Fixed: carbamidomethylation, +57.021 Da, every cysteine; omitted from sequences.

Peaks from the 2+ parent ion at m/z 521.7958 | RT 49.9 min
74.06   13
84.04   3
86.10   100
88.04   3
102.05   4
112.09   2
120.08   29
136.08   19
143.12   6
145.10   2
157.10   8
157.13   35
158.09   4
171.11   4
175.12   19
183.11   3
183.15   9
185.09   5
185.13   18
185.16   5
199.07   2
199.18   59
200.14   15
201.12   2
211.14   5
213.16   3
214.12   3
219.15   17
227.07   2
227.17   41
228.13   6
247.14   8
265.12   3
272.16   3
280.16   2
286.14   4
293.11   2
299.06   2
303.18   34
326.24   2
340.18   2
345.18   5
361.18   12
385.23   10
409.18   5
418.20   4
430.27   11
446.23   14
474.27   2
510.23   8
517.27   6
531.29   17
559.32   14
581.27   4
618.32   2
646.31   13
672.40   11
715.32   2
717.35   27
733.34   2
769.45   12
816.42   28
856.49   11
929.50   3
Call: LLVADLDGAR
Match confidence: 0.99
Also possible: none close
Elemental formula: C45H79N13O15 | Theoretical neutral mass: 1041.5819 Da | Intensity explained: 52% | Bonds covered: 8 of 9 | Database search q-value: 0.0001 | Organism: Nitrospira moscoviensis | Neutral mass: 1041.577 Da | Residues whose order the peaks leave open: G8-A9
Peaks accounted for:
74.06   13 (unknown)
84.04   3 (unknown)
86.10   100 (immonium L/I)
88.04   3 (immonium D)
102.05   4 (unknown)
112.09   2 (immonium R-17)
120.08   29 (unknown)
136.08   19 (unknown)
143.12   6 (internal-VA-28)
145.10   2 (unknown)
157.10   8 (unknown)
157.13   35 (unknown)
158.09   4 (y1-17)
171.11   4 (internal-VA)
175.12   19 (y1)
183.11   3 (unknown)
183.15   9 (unknown)
185.09   5 (unknown)
185.13   18 (unknown)
185.16   5 (internal-LV-28)
199.07   2 (unknown)
199.18   59 (a2)
200.14   15 (unknown)
201.12   2 (unknown)
211.14   5 (unknown)
213.16   3 (internal-LV)
214.12   3 (unknown)
219.15   17 (unknown)
227.07   2 (unknown)
227.17   41 (b2)
228.13   6 (unknown)
247.14   8 (unknown)
265.12   3 (unknown)
272.16   3 (unknown)
280.16   2 (unknown)
286.14   4 (internal-VAD)
293.11   2 (unknown)
299.06   2 (unknown)
303.18   34 (y3)
326.24   2 (b3)
340.18   2 (unknown)
345.18   5 (unknown)
361.18   12 (unknown)
385.23   10 (unknown)
409.18   5 (unknown)
418.20   4 (y4)
430.27   11 (unknown)
446.23   14 (unknown)
474.27   2 (unknown)
510.23   8 (unknown)
517.27   6 (unknown)
531.29   17 (y5)
559.32   14 (unknown)
581.27   4 (unknown)
618.32   2 (unknown)
646.31   13 (y6)
672.40   11 (unknown)
715.32   2 (unknown)
717.35   27 (y7)
733.34   2 (unknown)
769.45   12 (unknown)
816.42   28 (y8)
856.49   11 (unknown)
929.50   3 (y9)
Looks chimeric with: AISPLEAAIR/2 at m/z 520.81, with b2 185.13, b3 272.16, y4 430.27, y5 559.32, y6 672.40, y7 769.45, y8 856.49

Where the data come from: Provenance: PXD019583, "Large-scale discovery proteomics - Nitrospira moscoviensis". The origin of the sample is Nitrospira moscoviensis. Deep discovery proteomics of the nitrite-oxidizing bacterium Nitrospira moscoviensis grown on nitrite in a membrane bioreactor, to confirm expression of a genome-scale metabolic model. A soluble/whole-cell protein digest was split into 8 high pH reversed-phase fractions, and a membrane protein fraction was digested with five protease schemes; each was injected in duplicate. Sample conditions: run type: fraction series; strain: M-1; genome: NZ_CP011801.1; material: cells; medium: NOB mineral salts medium with nitrite; setting: membrane bioreactor, steady state; extract: soluble protein fraction, high pH reversed-phase fractionated; fraction: high pH fraction 4. Proteins were subjected to digestion with trypsin. Instrument used: Q Exactive.